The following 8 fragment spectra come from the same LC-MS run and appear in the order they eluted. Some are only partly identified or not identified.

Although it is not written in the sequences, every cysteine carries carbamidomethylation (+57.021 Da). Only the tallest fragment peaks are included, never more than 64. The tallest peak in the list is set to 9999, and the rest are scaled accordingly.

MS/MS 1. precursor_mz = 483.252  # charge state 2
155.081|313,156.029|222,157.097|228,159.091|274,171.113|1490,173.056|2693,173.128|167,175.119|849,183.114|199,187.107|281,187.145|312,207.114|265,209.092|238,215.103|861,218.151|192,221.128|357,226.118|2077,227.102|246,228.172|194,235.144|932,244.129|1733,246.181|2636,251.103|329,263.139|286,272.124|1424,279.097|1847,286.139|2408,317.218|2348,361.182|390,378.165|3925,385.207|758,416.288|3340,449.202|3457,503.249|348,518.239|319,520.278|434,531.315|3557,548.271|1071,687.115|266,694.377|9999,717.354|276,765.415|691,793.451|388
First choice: DGVYDVAVK
Confidence: very strong
Modified residues: none | Elemental formula: C43H68N10O15 | Cleavages seen: 6 of 8
Peak labels: int GV (157.10), int VA (171.11), b2 (173.06), int DV-CO (187.11), int DV (215.10), y2-H2O (228.17), int VY-CO (235.14), a3 (244.13), y2 (246.18), int YD-CO (251.10), int VY (263.14), b3 (272.12), int YD (279.10), int DVA (286.14), y3 (317.22), int VYD (378.17), int DVAV (385.21), y4 (416.29), int YDVA (449.20), y5 (531.32), y6 (694.38), y7 (793.45)

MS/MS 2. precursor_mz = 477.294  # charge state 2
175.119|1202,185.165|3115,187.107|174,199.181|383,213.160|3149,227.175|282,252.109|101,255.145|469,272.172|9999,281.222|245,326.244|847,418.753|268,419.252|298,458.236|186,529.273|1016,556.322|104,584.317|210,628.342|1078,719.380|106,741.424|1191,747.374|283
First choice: VLLVAADPR
Confidence: strong
Modified residues: none | Elemental formula: C43H76N12O12 | Cleavages seen: 6 of 8
Peak labels: y1 (175.12), a2 (185.17), int LL-CO (199.18), b2 (213.16), int LL (227.18), y2-NH3 (255.15), y2 (272.17), b3 (326.24), y8-H2O(2+) (418.75), y4 (458.24), y5 (529.27), y6 (628.34), y7 (741.42)

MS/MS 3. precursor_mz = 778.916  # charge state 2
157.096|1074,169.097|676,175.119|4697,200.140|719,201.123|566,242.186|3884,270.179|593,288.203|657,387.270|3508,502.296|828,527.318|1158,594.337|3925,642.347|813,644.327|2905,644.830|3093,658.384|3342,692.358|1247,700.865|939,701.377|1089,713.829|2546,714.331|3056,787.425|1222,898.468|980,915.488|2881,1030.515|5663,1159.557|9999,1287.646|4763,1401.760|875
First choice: GVLKEDQEGVDVLR
Confidence: very strong
Modified residues: none | Elemental formula: C66H113N19O24 | Cleavages seen: 11 of 13
Peak labels: b2 (157.10), y1 (175.12), a3 (242.19), b3 (270.18), y2 (288.20), y3 (387.27), y4 (502.30), b5 (527.32), b6 (642.35), y11(2+) (644.33), y11(2+) isotope (644.83), y6 (658.38), y12-NH3(2+) (692.36), y12(2+) (700.87), y7 (787.43), y8-NH3 (898.47), y8 (915.49), y9 (1030.52), y10 (1159.56), y11 (1287.65)

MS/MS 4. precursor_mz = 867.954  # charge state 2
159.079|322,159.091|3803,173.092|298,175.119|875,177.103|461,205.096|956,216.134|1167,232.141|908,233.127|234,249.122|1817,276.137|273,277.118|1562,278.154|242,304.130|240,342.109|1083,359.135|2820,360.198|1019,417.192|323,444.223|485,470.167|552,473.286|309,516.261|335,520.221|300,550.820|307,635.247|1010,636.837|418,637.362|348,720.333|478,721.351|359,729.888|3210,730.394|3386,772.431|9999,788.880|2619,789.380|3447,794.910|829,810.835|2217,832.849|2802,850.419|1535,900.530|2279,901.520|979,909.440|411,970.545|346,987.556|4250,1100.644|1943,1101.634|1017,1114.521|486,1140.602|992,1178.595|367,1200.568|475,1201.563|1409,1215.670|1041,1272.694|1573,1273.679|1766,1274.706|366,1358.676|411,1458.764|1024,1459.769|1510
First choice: FEWGDLSKPTTLQGR
Confidence: strong
Modified residues: none | Elemental formula: C78H119N21O24 | Cleavages seen: 11 of 14
Peak labels: Imm-W (159.09), y1 (175.12), int SK (216.13), y2 (232.14), a2 (249.12), b2 (277.12), int WGD (359.14), y3 (360.20), y4 (473.29), b4 (520.22), y10(2+) (550.82), b5 (635.25), y13(2+) (729.89), y13(2+) isotope (730.39), y7 (772.43), y8 (900.53), y9-NH3 (970.55), y9 (987.56), y10 (1100.64), y11 (1215.67), y12 (1272.69), b12-NH3 (1358.68), y13 (1458.76), y13 isotope (1459.77)

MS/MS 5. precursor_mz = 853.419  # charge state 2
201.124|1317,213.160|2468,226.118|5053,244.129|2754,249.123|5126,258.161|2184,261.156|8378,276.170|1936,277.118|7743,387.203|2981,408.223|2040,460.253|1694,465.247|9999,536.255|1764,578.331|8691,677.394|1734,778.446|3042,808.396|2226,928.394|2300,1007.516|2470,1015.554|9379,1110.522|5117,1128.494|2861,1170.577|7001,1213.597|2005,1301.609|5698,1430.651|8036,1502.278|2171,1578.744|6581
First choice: KFEMYNDTVLGFNK
Confidence: very strong
Modified residues: none | Elemental formula: C78H116N18O23S | Cleavages seen: 10 of 13
Peak labels: int TV (201.12), int VL (213.16), y2-NH3 (244.13), int FE-CO (249.12), b2-H2O (258.16), y2 (261.16), b2 (276.17), int FE (277.12), b3-H2O (387.20), y3 (408.22), y4 (465.25), b4 (536.26), y5 (578.33), y6 (677.39), y7 (778.45), b7 (928.39), y9 (1007.52), b9 (1128.49), y10 (1170.58), y11 (1301.61), y12 (1430.65)

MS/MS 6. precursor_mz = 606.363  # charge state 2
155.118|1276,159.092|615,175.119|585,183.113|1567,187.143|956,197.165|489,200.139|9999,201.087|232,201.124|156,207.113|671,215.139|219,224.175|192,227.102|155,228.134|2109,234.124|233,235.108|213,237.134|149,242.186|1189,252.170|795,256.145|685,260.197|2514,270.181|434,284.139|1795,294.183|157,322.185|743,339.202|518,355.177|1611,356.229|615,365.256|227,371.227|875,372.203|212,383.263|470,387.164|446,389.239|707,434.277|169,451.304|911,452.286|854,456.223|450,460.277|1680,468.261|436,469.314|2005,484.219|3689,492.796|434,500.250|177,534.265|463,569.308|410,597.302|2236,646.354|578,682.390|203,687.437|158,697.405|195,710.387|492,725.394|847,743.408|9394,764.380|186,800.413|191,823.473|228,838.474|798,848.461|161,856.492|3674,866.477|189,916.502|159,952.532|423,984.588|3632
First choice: NIKLPWAEIK
Confidence: very strong
Modified residues: none | Elemental formula: C58H94N14O14 | Cleavages seen: 7 of 9
Peak labels: Imm-W (159.09), a2 (200.14), int AE (201.09), b2 (228.13), y2-H2O (242.19), int PW-CO (256.15), y2 (260.20), int PW (284.14), b3-NH3 (339.20), int PWA (355.18), b3 (356.23), y3-H2O (371.23), int WAE (387.16), y3 (389.24), b4-H2O (451.30), b4-NH3 (452.29), y4 (460.28), int LPWA (468.26), b4 (469.31), int PWAE (484.22), y8(2+) (492.80), int WAEI (500.25), int PWAEI (597.30), y5 (646.35), y6-H2O (725.39), y6 (743.41), y7-H2O (838.47), y7 (856.49), b8 (952.53), y8 (984.59)

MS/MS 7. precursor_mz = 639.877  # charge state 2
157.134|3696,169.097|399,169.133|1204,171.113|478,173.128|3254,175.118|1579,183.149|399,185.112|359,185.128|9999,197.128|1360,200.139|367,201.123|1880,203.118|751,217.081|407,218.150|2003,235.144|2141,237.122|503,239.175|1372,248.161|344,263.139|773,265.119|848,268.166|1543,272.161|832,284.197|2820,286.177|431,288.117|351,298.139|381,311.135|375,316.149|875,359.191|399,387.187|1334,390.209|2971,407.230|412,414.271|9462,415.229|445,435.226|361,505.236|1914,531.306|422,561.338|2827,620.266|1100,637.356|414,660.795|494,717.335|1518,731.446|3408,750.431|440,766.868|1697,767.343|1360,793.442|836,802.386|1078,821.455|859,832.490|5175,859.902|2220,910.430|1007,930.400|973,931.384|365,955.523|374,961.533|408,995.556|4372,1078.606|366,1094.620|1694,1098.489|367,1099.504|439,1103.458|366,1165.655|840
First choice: IAVYTGIFPVAK
Confidence: very strong
Modified residues: none | Elemental formula: C63H99N13O15 | Cleavages seen: 8 of 11
Peak labels: a2 (157.13), int PV-CO (169.13), int AV (171.11), b2 (185.13), int PV (197.13), y2-H2O (200.14), y2-NH3 (201.12), y2 (218.15), int VY-CO (235.14), int YT-CO (237.12), int VY (263.14), int YT (265.12), int PVA (268.17), int TGI (272.16), b3 (284.20), y4 (414.27), int AVYT (435.23), y5 (561.34), y7 (731.45), y8 (832.49), y9 (995.56), y10 (1094.62), y11 (1165.66)

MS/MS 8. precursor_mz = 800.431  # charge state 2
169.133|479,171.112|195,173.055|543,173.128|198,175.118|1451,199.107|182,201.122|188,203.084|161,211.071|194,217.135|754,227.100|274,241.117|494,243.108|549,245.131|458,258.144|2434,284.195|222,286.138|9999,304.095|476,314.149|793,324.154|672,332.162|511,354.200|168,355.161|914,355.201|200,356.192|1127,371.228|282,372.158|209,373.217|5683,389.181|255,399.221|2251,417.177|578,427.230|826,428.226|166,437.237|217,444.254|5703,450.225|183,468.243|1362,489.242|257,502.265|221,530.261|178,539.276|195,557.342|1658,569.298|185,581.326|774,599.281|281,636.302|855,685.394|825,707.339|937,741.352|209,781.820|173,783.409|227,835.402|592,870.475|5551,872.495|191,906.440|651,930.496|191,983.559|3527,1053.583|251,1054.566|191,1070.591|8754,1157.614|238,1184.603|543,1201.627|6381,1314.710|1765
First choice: unassigned

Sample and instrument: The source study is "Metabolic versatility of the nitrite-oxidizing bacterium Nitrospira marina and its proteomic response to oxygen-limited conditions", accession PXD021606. The biological source of the sample is Nitrospira marina Nb-295. Proteolytic enzyme: trypsin. Recorded on Q Exactive.